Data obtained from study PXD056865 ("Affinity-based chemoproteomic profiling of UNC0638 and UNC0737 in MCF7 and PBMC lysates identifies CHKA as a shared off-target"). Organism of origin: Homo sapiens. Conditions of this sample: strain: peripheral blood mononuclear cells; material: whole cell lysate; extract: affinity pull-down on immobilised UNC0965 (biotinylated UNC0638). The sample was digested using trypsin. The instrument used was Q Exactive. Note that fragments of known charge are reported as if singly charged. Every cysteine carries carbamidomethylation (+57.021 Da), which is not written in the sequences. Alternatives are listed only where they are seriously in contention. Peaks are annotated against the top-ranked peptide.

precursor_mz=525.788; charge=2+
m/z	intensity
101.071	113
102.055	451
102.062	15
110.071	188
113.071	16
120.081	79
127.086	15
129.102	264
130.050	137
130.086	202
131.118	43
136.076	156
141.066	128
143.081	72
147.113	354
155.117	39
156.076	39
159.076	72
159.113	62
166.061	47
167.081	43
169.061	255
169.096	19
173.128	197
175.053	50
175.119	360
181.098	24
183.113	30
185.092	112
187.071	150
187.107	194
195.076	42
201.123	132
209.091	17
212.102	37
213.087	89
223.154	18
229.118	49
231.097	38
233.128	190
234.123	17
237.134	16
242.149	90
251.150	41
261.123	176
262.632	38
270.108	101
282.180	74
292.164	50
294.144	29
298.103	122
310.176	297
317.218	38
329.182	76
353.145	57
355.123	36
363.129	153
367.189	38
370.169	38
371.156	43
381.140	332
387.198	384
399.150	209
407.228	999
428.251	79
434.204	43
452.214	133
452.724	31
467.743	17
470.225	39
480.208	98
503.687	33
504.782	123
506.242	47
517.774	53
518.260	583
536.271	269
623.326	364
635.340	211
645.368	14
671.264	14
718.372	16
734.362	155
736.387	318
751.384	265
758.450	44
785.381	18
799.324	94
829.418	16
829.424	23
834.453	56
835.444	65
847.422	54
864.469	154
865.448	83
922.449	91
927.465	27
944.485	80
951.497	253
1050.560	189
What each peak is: 101.071 (imm(Q)), 110.071 (imm(H)), 159.113 (a2), 169.096 (b2-H2O), 175.119 (y1), 187.107 (b2), 262.632 (y4²⁺), 282.180 (b3-H2O), 329.182 (int SLQ), 367.189 (y6-H2O²⁺), 370.169 (y3-NH3), 387.198 (y3), 428.251 (b4), 467.743 (y8-NH3²⁺), 506.242 (y4-H2O), 623.326 (y5), 734.362 (y6-NH3), 751.384 (y6), 864.469 (y7), 951.497 (y8)
ID: VSLQVHPDR, probability 0.99
Modified residues: none | Formula: C45H75N15O14 | Monoisotopic mass: 1049.5618 Da | Intensity explained: 24% | Bond coverage: 7 of 8 | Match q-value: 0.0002 | Protein: DnaJ homolog subfamily C member 9 (DNAJC9, Q8WXX5) | Species: Homo sapiens | Residues the ladder does not order: P7-D8